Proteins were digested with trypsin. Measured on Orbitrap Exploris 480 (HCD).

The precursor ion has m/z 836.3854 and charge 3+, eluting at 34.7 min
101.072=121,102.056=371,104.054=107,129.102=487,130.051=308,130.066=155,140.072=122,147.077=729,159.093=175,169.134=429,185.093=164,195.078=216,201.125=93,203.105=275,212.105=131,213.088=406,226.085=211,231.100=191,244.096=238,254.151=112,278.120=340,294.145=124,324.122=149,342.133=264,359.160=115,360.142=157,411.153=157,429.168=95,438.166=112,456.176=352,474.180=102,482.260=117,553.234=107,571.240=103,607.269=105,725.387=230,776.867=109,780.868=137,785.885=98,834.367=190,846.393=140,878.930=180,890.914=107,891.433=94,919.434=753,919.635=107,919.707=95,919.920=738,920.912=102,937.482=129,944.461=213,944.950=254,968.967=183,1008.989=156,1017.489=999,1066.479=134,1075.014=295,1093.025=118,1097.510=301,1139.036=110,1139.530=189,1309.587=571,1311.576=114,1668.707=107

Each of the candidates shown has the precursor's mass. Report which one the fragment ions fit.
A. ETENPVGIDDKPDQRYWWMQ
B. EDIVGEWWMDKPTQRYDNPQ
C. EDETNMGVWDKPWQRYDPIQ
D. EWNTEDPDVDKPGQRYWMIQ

A. Matched b and y fragment ions: 15 for A, 1 for B, 1 for C and 1 for D.

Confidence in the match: 99%
Peak labels:
mz,ion
101.07,imm Q
102.06,a1
104.05,imm M
130.05,y1-NH3
147.08,y1
159.09,imm W
203.11,a2
212.11,internal NP
213.09,b2-H2O
226.09,internal EN-H2O
231.10,b2
244.10,internal EN
254.15,internal PVG
278.12,y2
342.13,b3-H2O
359.16,internal DDK
360.14,b3
456.18,b4-H2O
474.18,b4
553.23,b5-H2O
571.24,b5
776.87,y11++
834.37,y12++
846.39,internal PDQRYW
890.91,y13++
919.43,y14++
920.91,b16-NH3++
968.97,y15++
1008.99,y16-NH3++
1017.49,y16++
1097.51,y7
1139.04,y18++
1139.53,y18++ 13C
1309.59,y9